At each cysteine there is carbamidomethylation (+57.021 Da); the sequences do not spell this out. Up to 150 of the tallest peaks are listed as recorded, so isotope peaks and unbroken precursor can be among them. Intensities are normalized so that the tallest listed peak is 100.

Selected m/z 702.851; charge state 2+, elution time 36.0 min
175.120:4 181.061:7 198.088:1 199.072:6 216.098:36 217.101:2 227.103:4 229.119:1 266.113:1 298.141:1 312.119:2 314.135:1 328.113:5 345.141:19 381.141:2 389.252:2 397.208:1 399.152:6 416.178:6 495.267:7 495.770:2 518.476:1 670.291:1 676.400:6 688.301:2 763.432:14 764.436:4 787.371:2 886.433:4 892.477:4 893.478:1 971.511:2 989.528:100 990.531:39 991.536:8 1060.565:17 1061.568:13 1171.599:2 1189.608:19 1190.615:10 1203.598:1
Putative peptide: SQEAPESSTVTLR
Probability correct: 0.99
Next best: none
Formula: C57H97N17O24
Backbone bonds with an ion: 8 of 12
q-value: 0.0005
Source protein: Obscurin (Obscn, A2AAJ9)
Precursor neutral mass: 1403.687 Da
Matched peaks: 175.12 = y1, 198.09 = b2-H2O, 199.07 = b2-NH3, 216.10 = b2, 217.10 = b2 M+1, 227.10 = internal PE, 298.14 = internal EAP, 314.14 = internal PES, 328.11 = b3-NH3, 345.14 = b3, 389.25 = y3, 399.15 = b4-NH3, 416.18 = b4, 495.27 = y9(2+), 495.77 = y9(2+) M+1, 676.40 = y6, 763.43 = y7, 764.44 = y7 M+1, 892.48 = y8, 893.48 = y8 M+1, 971.51 = y9-H2O, 989.53 = y9, 990.53 = y9 M+1, 991.54 = y9 M+2, 1060.57 = y10, 1061.57 = y10 M+1, 1171.60 = y11-H2O, 1189.61 = y11, 1190.62 = y11 M+1

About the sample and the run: The sample was obtained from Mus musculus. Recorded for this sample: material: soleus muscle fiber sarcoplasm, laser-microdissected; extract: tryptic digest. The proteins were cleaved with trypsin. The mass spectrometer was Q Exactive.